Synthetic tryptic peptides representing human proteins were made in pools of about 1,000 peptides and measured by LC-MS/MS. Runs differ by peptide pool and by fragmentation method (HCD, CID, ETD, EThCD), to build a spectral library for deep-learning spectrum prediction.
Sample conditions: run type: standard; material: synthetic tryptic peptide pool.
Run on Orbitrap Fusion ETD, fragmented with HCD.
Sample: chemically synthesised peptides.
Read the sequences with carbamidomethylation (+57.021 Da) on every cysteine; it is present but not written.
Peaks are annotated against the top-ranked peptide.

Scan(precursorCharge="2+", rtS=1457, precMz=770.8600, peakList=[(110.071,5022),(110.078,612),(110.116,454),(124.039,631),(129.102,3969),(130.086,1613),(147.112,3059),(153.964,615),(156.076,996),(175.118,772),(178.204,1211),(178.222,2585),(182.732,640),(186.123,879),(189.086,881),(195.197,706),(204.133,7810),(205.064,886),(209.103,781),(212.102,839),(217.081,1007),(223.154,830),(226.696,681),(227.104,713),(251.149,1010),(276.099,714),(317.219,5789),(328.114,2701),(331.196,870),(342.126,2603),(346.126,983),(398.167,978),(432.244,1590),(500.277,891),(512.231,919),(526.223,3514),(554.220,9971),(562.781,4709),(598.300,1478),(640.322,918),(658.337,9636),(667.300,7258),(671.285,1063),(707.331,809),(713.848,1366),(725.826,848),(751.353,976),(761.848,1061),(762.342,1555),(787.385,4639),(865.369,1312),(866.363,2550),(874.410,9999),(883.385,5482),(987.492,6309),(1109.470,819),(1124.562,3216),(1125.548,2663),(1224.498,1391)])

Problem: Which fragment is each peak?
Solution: 147.112 is y1 +K; 204.133 is y2 +G; 317.219 is y3 +L; 432.244 is y4 +D; 658.337 is y6 +PE; 787.385 is y7 +E; 874.410 is y8 +S; 987.492 is y9 +I; 1124.562 is y10 +H; 562.781 is y10²⁺; 598.300 is y11²⁺ +A; 217.081 is b2 +DT; 346.126 is b3 +E; 554.220 is b5 +AH; 667.300 is b6 +I; 883.385 is b8 +SE; 1109.470 is b10 +PE; 1224.498 is b11 +D; 129.102 is y1-H2O; 130.086 is y1-NH3; 186.123 is y2-H2O; 640.322 is y6-H2O; 328.114 is b3-H2O; 865.369 is b8-H2O; 189.086 is a2; 526.223 is a5; 761.848 is prec-H2O²⁺; 762.342 is prec-NH3²⁺; 209.103 is int. AH; 223.154 is int. HI-CO; 227.104 is int. EP; 251.149 is int. HI; 342.126 is int. PED; 512.231 is int. PEDLG; 110.071 is immonium H; 1125.548 is y10 13C

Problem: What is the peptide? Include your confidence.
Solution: DTEAHISEPEDLGK
Assignment confidence: 99%

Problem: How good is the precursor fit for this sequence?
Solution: Referenced to the computed m/z of 770.8599, the error is +0.1 ppm.

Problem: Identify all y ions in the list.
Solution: y1, y2, y3, y4, y6, y7, y8, y9, y10 and y11.